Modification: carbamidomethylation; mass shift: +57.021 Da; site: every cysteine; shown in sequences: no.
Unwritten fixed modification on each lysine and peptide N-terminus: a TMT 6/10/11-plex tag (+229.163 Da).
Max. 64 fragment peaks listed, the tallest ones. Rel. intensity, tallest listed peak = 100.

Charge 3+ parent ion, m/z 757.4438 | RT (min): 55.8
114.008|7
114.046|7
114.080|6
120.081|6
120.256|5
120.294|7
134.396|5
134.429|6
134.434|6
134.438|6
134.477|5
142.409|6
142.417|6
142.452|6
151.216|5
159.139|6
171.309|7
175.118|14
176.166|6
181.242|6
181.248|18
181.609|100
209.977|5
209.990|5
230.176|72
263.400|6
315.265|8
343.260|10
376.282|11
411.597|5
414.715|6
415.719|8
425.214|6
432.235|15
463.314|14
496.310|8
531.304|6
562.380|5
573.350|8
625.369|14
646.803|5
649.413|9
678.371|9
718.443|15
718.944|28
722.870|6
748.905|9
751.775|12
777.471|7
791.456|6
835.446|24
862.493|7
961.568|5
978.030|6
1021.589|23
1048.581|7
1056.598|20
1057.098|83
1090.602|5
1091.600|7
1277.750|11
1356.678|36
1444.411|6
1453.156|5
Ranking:
- LTEFDGKPFQSVSK (0.99)
Chemical formula: C96[13C]12H171N20[15N]3O29 | Monoisotopic mass: 2269.2927 Da | Precursor mass error: +7.4 ppm | Backbone bonds with an ion: 9 of 13 | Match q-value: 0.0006 | From protein: Chaperone protein HtpG (htpG, P0A6Z5) | Position in protein: 472-485 | Neutral mass: 2269.310 Da | Peptide ends: one end was not made by the enzyme | Order taken from the database: T2-E3, F4-D5, G6-K7, P8-F9
Ions assigned: 835.446 = b_5 | 1021.589 = y_7 | 718.443 = y_9(2+) | 625.369 = b_7(2+) | 463.314 = y_2 | 751.775 = precursor-NH3(3+) | 376.282 = y_1 | 343.260 = b_1 | 649.413 = y_4 | 315.265 = a_1 | 573.350 = b_3 | 777.471 = y_5 | 120.081 = imm(F) | 562.380 = y_3

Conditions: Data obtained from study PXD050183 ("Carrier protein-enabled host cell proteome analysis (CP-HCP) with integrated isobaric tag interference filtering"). The material is from Escherichia coli. Conditions of this sample: strain: DH5-alpha; material: cell lysate digest; medium: LB broth. The protein sample was treated with trypsin for digestion. Instrument used: Orbitrap Fusion. Fragmentation used: HCD.